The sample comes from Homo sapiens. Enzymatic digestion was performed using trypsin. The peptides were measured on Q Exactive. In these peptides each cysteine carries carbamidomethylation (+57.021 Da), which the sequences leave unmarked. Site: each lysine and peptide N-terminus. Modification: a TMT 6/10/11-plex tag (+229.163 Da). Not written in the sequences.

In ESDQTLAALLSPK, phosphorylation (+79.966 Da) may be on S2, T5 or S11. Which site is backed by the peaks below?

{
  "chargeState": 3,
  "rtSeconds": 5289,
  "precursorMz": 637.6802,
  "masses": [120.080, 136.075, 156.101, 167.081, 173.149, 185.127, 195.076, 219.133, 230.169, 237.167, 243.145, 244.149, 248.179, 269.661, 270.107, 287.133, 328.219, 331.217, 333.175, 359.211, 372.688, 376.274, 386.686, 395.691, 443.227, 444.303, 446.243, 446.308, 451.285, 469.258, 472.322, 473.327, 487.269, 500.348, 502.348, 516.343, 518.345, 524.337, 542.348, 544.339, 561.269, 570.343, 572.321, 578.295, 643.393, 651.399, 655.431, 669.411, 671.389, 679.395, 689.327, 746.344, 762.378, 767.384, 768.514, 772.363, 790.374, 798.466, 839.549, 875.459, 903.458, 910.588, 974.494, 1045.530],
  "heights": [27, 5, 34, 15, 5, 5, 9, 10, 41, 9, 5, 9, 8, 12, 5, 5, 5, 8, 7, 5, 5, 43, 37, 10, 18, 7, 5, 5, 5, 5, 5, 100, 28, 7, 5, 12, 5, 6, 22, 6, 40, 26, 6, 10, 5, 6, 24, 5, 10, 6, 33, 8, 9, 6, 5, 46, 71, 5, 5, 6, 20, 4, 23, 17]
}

Assigned site S11: ESDQTLAALLS(+79.97)PK. Modification at S11 explains b5 at 790.374, b6 at 903.458 and b7 at 974.494; modification at T5 does not. The assignment to S11 agrees with b3 at 561.269, b4 at 689.327 and b5 at 790.374, while the assignment to S2 does not.

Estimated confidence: secure
Annotated peaks: 376.27 (y1) | 473.33 (y2) | 237.17 (y2++) | 359.21 (b1) | 446.24 (b2) | 561.27 (b3) | 689.33 (b4) | 790.37 (b5) | 903.46 (b6) | 974.49 (b7) | 1045.53 (b8) | 542.35 (y3-H3PO4) | 655.43 (y4-H3PO4) | 328.22 (y4-H3PO4++) | 768.51 (y5-H3PO4) | 839.55 (y6-H3PO4) | 910.59 (y7-H3PO4) | 772.36 (b5-H2O) | 331.22 (a1) | 762.38 (a5) | 875.46 (a6) | 185.13 (internal-LA) | 230.17 (cleaved tag)